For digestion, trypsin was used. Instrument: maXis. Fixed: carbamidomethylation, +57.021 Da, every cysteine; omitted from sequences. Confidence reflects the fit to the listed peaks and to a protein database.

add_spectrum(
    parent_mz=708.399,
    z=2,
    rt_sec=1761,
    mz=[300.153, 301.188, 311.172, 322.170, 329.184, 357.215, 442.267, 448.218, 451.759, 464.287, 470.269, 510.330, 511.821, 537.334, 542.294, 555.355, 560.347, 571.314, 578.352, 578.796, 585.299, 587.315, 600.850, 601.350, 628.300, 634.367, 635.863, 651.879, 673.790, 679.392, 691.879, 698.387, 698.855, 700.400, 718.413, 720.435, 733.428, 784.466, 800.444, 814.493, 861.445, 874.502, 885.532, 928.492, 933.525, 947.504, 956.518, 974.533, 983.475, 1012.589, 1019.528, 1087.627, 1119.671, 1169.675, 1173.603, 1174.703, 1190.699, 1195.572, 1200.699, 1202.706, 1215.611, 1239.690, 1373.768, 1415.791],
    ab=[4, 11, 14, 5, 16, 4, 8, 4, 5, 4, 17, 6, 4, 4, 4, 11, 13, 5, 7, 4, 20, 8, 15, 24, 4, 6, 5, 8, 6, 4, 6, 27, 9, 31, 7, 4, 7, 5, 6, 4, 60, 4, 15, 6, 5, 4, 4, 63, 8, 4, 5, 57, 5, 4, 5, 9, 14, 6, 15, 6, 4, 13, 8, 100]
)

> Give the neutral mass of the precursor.
1414.783 Da, calculated as (m/z − 1.00728) × 2.

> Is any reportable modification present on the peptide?
No modifications to list.

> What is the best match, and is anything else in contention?
NTLIIYLDKVSH
Posterior probability: 0.99
Next best: -

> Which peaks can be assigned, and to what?
301.19  a(3)
311.17  b(3)-H2O
329.18  b(3)
357.22  int. LDK
442.27  b(4)
470.27  y(4)
537.33  b(5)-H2O
555.36  b(5)
578.35  b(10)-H2O 2+
585.30  y(5)
600.85  y(10) 2+
698.39  y(6)
700.40  b(6)-H2O
718.41  b(6)
861.45  y(7)
956.52  y(8)-H2O
974.53  y(8)
1087.63  y(9)
1200.70  y(10)
1415.79  p

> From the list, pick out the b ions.
b3, b4, b5 and b6.

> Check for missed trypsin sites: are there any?
The enzyme failed to cut after K9, giving a count of 1.

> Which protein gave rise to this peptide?
Complement C3 (C3, P01024), residues 1442 to 1453; it is shared, with other genes numbering 1.

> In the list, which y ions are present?
y4, y5, y6, y7, y8, y9 and y10.